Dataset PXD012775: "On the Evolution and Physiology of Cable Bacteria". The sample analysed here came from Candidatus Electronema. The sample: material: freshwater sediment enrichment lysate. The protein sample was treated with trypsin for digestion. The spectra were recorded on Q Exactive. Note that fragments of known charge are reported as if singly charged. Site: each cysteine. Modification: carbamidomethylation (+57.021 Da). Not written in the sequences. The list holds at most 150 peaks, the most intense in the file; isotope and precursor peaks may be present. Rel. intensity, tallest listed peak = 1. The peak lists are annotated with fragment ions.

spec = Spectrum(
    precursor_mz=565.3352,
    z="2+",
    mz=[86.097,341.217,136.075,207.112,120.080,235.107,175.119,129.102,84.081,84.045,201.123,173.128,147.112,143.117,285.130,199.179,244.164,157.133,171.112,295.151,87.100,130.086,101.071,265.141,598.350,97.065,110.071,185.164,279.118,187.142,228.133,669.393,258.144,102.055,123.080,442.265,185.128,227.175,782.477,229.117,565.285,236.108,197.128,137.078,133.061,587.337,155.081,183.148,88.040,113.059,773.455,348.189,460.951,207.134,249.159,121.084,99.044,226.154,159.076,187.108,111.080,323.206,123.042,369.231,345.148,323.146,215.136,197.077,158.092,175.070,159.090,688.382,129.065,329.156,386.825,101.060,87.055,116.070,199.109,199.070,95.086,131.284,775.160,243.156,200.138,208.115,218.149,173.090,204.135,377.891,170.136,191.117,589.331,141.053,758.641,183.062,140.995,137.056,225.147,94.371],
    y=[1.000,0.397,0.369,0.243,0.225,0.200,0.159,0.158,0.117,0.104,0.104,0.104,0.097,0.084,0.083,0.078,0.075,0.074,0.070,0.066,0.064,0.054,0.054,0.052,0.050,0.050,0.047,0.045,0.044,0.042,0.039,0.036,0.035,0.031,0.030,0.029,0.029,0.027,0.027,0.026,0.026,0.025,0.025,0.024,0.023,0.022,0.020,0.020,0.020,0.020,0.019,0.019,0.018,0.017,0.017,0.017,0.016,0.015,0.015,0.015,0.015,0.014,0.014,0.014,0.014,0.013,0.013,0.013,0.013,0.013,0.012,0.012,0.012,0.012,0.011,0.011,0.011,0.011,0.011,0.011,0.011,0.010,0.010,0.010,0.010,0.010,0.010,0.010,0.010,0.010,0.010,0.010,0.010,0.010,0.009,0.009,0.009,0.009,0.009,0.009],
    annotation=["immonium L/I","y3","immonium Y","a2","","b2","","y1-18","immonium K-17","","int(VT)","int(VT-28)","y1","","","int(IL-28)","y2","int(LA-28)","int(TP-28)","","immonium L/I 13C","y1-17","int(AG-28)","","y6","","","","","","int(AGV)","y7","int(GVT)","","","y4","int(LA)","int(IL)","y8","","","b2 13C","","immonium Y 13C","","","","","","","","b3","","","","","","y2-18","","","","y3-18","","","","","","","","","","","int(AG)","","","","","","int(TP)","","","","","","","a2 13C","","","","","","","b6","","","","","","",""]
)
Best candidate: AYILAGVTPPK (99%)
Modifications: none
Calculated mass: 1128.6543 Da
Precursor mass error: +1.4 ppm
Share of listed intensity explained: 67%
Cleavages seen: 9 of 10
Order not fixed by the main ion series: A1-Y2